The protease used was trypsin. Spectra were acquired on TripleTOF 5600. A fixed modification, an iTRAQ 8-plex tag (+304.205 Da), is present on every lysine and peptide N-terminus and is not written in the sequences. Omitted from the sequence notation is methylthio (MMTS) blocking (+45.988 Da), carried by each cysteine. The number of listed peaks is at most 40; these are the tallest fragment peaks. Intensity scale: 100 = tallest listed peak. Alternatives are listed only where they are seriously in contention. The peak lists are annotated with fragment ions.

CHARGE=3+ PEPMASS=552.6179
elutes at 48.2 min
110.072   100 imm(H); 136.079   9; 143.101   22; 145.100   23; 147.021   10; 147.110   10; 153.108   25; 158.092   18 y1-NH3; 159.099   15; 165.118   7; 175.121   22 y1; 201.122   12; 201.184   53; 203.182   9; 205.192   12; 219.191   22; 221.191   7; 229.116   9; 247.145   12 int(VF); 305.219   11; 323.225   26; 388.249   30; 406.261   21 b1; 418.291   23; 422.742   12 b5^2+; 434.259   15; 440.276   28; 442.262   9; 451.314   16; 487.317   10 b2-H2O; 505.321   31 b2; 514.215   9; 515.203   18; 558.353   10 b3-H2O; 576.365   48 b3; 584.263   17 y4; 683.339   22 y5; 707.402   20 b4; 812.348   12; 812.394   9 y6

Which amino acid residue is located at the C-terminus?
R (arginine).

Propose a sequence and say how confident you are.
TVAMHEVFLCR (confidence 0.99)